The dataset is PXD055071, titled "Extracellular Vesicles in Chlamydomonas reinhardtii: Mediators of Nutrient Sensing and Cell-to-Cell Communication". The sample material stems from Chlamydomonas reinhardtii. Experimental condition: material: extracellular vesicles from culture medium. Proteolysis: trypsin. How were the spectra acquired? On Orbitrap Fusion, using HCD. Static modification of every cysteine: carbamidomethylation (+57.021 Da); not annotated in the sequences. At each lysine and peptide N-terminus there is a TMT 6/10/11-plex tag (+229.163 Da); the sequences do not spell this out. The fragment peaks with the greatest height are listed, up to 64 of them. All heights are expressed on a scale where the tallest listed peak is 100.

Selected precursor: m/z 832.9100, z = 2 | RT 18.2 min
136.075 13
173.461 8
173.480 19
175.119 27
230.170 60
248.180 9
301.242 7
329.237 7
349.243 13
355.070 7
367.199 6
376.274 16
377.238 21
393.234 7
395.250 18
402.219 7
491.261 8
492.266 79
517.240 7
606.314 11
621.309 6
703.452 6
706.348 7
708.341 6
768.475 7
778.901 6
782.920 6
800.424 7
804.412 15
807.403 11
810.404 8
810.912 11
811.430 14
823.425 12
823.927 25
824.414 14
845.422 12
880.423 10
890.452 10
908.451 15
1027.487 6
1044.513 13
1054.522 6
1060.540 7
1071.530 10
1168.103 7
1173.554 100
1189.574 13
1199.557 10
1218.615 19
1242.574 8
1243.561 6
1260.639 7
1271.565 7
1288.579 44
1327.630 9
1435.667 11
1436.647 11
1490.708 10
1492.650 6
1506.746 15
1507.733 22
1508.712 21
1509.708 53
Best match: FN(+0.98)ESVTYQQYR [very high, 99%]
Mods: deamidation on N2
Molecular formula: C72[13C]4H110N17[15N]O24
Calculated monoisotopic mass: 1663.8045 Da
Mass error: +0.6 ppm
Intensity explained: 47%
Bond coverage: 9 of 10
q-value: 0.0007
Protein's organism: Chlamydomonas reinhardtii
Annotation:
imm(Y): 136.075
y1: 175.119
intact tag: 230.170
a1: 349.243
b1: 377.238
b2: 492.266
b3: 621.309
b4: 708.341
b5: 807.403
b6-18: 890.452
b6: 908.451
y8-17: 1027.487
y8: 1044.513
b7: 1071.530
y9: 1173.554
y10-17: 1271.565
y10: 1288.579
b9: 1327.630
b10: 1490.708